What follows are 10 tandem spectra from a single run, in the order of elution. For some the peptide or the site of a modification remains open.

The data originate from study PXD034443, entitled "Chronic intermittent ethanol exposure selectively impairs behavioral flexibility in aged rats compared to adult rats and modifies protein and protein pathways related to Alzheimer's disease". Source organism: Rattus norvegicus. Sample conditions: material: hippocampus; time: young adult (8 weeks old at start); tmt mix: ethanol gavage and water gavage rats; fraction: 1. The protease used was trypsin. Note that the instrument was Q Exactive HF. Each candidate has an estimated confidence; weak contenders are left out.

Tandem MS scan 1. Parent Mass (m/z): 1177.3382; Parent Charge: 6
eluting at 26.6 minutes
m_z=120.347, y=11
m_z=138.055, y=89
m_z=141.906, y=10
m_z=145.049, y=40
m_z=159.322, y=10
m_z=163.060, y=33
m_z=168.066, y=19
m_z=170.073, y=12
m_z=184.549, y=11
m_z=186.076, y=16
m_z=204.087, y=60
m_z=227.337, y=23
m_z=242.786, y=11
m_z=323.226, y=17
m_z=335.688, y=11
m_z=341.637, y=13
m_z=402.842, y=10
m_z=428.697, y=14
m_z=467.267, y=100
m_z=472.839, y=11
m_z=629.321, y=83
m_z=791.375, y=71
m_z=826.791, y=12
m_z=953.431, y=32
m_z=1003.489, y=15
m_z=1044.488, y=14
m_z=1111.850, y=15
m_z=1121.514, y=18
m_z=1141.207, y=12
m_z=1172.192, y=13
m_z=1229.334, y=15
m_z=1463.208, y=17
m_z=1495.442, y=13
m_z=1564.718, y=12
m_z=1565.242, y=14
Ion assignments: no assignments
Assignment: none found

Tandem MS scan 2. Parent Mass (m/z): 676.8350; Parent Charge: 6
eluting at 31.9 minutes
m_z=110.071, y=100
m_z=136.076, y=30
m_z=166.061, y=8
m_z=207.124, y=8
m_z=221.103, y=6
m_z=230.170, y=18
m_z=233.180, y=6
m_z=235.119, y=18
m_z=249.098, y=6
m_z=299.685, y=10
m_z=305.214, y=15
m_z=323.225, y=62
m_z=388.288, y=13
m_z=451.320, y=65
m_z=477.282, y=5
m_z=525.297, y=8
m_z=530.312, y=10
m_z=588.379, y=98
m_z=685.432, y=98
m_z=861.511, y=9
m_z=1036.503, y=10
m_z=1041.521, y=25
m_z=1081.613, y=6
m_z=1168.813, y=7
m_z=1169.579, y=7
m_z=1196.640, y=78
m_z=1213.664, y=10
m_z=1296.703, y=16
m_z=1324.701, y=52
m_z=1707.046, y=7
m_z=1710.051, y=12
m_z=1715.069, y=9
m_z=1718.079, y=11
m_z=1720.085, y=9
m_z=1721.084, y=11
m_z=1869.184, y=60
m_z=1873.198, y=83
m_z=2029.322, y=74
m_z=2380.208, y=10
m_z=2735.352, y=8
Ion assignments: no assignments
Assignment: unassigned

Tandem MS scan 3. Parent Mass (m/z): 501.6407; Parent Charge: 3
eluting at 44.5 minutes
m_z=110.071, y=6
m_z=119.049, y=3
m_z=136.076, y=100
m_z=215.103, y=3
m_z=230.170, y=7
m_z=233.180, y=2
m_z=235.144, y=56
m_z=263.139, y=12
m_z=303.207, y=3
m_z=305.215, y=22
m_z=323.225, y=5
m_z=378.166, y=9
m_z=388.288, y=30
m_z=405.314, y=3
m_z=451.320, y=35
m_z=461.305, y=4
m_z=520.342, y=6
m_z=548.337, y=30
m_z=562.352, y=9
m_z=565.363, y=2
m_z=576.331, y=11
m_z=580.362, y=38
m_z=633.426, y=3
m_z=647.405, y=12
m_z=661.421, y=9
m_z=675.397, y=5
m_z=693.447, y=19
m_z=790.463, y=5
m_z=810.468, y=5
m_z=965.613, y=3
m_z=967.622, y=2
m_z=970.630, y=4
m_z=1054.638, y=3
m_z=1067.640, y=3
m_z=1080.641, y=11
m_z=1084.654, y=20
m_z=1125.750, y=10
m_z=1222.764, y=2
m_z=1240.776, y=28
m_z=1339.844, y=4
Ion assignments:
y1	451.32
y2	580.36
y3	693.45
b3	647.41
b4	810.47
y2-H2O	562.35
imm Y	136.08
tag ion	305.22
Assignment: (+304.21)-QLTYLEK(+304.21), moderate, 65%

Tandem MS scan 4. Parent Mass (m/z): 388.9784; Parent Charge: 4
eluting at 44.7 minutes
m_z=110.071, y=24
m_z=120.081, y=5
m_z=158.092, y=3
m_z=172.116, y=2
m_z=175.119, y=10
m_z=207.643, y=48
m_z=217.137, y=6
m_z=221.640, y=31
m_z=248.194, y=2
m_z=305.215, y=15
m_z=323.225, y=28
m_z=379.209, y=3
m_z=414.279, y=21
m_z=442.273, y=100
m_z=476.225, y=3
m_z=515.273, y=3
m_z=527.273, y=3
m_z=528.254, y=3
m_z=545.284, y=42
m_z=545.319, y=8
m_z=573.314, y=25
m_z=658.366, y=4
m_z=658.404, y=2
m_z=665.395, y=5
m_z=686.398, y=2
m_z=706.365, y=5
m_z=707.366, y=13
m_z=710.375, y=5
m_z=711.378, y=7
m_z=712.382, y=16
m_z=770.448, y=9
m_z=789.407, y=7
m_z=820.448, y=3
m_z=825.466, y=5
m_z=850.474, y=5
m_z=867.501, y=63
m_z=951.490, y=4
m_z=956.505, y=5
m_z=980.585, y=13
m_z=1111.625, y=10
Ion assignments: no assignments
Assignment: no peptide assigned

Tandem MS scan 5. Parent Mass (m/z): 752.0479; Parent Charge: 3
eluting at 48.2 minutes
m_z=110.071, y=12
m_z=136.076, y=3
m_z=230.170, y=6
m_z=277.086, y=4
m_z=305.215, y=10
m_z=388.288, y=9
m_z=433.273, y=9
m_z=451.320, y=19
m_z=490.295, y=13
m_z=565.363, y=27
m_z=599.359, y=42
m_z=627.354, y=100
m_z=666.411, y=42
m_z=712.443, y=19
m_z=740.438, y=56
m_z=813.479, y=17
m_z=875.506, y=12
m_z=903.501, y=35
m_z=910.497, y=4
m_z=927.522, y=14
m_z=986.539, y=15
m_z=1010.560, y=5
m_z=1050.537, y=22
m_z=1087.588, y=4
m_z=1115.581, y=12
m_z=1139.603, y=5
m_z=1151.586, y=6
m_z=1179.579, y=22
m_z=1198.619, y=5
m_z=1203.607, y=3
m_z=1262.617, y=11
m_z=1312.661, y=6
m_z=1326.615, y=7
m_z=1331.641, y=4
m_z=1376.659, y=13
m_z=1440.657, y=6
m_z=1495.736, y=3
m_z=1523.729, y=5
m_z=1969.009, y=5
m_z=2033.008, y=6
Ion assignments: no assignments
Assignment: unassigned

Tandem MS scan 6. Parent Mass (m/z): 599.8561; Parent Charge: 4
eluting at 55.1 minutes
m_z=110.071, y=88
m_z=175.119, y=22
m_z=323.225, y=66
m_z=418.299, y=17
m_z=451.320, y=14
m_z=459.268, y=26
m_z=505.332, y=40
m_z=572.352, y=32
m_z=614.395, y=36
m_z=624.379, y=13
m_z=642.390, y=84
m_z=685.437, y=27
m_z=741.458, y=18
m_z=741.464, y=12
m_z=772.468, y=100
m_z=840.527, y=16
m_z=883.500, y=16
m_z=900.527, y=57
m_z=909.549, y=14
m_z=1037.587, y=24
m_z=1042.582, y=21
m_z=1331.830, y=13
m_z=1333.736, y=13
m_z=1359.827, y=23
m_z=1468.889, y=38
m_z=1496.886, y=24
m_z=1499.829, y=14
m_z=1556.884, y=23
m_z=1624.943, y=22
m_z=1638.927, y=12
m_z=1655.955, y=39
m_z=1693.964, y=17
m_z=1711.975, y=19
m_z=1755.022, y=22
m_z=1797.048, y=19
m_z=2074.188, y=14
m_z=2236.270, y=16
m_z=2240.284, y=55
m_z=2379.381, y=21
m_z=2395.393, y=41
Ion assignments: no assignments
Assignment: unassigned

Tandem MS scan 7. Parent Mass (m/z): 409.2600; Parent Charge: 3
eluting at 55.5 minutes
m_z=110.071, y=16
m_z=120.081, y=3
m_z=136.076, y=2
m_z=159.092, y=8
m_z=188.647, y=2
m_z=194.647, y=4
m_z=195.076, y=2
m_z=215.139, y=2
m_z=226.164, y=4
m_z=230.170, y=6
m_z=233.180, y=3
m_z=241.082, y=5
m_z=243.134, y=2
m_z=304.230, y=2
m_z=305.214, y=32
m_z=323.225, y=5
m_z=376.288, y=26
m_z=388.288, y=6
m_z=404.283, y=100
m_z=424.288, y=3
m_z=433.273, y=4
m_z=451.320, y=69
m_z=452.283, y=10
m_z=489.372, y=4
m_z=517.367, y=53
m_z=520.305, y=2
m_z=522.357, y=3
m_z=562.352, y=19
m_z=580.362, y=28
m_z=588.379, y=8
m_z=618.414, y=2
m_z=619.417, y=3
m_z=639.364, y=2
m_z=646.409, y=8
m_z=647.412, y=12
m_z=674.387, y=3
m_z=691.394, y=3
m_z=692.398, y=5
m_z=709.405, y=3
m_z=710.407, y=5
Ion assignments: no assignments
Assignment: not identified

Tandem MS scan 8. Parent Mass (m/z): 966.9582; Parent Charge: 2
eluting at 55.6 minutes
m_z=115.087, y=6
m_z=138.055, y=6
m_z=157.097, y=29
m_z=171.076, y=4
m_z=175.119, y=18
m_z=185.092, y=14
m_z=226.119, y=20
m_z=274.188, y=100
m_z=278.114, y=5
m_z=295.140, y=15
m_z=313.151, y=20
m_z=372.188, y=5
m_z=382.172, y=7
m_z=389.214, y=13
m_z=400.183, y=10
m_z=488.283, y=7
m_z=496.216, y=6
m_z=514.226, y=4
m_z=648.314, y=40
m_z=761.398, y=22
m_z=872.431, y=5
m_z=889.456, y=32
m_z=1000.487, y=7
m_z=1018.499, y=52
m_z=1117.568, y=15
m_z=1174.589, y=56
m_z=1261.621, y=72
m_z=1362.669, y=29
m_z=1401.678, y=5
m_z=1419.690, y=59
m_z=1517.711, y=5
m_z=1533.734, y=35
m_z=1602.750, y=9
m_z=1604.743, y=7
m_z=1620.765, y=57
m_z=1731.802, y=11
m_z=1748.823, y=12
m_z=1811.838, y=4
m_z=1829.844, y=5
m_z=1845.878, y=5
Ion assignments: no assignments
Assignment: unassigned

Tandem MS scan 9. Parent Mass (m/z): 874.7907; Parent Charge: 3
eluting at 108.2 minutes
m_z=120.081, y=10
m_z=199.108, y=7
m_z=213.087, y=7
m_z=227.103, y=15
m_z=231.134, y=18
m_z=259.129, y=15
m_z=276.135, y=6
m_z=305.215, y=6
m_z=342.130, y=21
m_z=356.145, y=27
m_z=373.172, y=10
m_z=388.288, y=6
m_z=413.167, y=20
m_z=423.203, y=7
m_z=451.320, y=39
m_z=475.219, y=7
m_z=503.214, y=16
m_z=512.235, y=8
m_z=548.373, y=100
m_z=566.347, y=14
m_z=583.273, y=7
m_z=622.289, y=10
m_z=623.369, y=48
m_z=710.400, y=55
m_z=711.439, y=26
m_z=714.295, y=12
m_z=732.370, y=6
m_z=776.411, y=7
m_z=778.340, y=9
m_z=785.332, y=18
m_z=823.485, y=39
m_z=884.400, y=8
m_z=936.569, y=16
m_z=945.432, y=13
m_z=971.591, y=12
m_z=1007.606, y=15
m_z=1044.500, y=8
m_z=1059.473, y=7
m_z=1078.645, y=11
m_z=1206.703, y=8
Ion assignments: no assignments
Assignment: no peptide assigned

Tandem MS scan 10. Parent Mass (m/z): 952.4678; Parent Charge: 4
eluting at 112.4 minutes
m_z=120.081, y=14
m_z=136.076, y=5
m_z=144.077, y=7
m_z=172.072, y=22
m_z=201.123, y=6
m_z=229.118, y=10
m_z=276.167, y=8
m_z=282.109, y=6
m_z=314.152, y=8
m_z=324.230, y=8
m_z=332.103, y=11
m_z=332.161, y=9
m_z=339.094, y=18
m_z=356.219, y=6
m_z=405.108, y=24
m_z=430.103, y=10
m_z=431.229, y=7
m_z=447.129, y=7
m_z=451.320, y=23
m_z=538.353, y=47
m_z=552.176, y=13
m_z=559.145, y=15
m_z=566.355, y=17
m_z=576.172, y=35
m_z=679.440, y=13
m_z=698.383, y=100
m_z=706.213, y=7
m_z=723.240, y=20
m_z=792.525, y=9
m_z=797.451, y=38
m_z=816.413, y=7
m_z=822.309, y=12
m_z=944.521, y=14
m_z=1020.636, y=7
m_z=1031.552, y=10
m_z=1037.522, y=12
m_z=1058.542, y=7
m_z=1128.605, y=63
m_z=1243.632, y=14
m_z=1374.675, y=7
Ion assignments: no assignments
Assignment: unknown